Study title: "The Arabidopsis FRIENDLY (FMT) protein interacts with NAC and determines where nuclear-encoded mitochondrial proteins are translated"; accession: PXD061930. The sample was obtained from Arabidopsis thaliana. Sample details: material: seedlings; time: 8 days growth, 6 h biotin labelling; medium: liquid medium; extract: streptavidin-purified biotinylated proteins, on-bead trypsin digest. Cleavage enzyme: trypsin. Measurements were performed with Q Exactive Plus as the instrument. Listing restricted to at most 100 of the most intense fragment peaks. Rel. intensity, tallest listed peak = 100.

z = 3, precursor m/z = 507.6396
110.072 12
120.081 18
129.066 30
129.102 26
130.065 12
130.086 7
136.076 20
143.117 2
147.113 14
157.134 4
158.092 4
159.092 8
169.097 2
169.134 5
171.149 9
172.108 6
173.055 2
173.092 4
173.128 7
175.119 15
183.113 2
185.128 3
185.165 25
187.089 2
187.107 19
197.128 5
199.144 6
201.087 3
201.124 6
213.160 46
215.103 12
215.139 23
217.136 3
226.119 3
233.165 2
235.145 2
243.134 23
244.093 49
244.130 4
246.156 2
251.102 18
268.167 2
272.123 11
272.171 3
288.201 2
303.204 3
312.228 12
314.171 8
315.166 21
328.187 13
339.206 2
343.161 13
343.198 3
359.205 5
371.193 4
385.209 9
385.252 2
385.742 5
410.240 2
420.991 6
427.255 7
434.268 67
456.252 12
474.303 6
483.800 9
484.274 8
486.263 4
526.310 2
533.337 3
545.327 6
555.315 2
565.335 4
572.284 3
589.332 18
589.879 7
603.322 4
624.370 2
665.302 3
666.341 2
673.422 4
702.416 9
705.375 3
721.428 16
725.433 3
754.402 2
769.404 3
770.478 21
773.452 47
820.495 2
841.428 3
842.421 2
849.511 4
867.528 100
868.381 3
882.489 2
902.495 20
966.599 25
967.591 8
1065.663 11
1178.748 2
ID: AGDVIVVPPKLEGVK
Chance of being right: 0.99
Mods: none
Molecular formula: C70H121N17O20
Calculated mass: 1519.8974 Da
Error: -0.3 ppm
Intensity explained: 47%
Bonds covered: 12 of 14
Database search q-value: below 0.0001
Neutral mass: 1519.897 Da
Order not fixed by the main ion series: L11-E12, G13-V14
Matched peaks:
b2: 129.066
y1-H2O: 129.102
y1-NH3: 130.086
y1: 147.113
b3: 244.093
int(GDV): 272.123
y3: 303.204
int(VIV): 312.228
a4: 315.166
int(DVI): 328.187
b4: 343.161
int(GDVI): 385.209
y7^2: 385.742
int(DVIV): 427.255
y8^2: 434.268
y9^2: 483.800
y10^2: 533.337
y5: 545.327
b6: 555.315
int(PPKLE): 565.335
y11^2: 589.879
int(PKLEGV): 624.370
y6: 673.422
y14^2: 725.433
y7: 770.478
y8-H2O: 849.511
y8: 867.528
y9: 966.599
y10: 1065.663
y11: 1178.748